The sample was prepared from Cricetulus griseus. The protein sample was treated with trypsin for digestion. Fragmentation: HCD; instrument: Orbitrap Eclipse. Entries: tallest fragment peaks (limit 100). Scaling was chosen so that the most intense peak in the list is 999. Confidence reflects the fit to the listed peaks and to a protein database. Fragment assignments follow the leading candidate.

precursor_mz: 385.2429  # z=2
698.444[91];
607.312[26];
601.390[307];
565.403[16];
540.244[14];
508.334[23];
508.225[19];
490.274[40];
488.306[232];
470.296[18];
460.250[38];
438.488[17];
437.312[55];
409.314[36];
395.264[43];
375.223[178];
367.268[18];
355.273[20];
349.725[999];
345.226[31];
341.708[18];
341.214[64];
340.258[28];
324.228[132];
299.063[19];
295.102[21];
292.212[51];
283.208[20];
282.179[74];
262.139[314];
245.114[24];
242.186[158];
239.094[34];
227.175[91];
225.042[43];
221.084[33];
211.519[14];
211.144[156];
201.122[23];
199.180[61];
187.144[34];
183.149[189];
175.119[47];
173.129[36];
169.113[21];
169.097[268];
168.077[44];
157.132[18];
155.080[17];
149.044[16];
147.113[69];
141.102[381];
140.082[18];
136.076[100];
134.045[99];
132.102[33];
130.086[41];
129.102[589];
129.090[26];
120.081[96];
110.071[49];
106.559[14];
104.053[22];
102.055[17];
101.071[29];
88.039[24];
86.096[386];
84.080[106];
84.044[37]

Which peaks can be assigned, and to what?
y6²⁺ 349.725
imm(L/I) 86.096
a2 141.102
y2 262.139
y5 601.390
b2 169.097
y4 488.306
internal-PL-CO 183.149
y3 375.223
internal-LK 242.186
internal-PL 211.144
internal-PLL 324.228
imm(K-NH3) 84.080
y1 134.045
y6 698.444
internal-LL 227.175
b3 282.179
y6-NH3²⁺ 341.214
internal-LL-CO 199.180
internal-PLLL 437.312
b4 395.264
internal-LLL 340.258
y2-NH3 245.114
imm(D) 88.039
y4-H2O 470.296
a4 367.268
internal-PLLLK 565.403

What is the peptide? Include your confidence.
APLLLKD (0.99)

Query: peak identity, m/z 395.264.
m/z 395.264 = b4; the first 4 residues (APLL), charge 1+.

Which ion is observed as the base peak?
m/z 349.725 represents y6²⁺, namely the last 6 residues (PLLLKD), charge 2+.

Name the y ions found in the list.
y1, y2, y3, y4, y5 and y6.